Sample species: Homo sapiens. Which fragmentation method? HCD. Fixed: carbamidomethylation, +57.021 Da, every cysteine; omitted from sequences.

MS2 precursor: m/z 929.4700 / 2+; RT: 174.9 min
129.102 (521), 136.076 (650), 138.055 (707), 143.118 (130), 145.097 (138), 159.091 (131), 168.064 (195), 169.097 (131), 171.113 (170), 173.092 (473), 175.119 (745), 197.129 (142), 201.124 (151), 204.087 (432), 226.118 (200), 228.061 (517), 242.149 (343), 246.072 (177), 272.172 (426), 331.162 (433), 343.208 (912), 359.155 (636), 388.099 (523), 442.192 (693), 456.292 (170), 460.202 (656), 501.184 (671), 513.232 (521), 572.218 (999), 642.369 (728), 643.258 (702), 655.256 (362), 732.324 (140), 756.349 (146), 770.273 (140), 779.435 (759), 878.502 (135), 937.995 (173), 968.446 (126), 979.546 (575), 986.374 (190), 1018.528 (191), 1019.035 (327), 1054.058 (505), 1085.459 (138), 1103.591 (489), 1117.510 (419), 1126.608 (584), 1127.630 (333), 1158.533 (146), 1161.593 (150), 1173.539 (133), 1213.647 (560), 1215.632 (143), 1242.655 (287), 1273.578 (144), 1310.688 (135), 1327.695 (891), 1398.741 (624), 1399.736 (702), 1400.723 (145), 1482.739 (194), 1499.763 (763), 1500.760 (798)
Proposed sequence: (+43.01)-SDITANSFTVHWIAPR
Confidence: very high, 99%
Mass error: +4.6 ppm; Intensity explained: 56%; Organism: Homo sapiens; Observed mass: 1856.925 Da; Residues whose order the peaks leave open: S1-D2
Marked peaks:
  175.119 y1
  272.172 y2
  343.208 y3
  456.292 y4
  642.369 y5
  779.435 y6
  878.502 y7
  979.546 y8
  1126.608 y9
  1213.647 y10
  1327.695 y11
  1398.741 y12
  1499.763 y13
  246.072 b2
  359.155 b3
  460.202 b4
  732.324 b7
  1482.739 y13-17
  228.061 b2-18
  442.192 b4-18
  513.232 b5-18
  331.162 a3
  145.097 TA-28 internal
  169.097 AP internal
  173.092 TA internal
  201.124 TV internal
  159.091 immonium W
  1399.736 y12 M+1
  1500.760 y13 M+1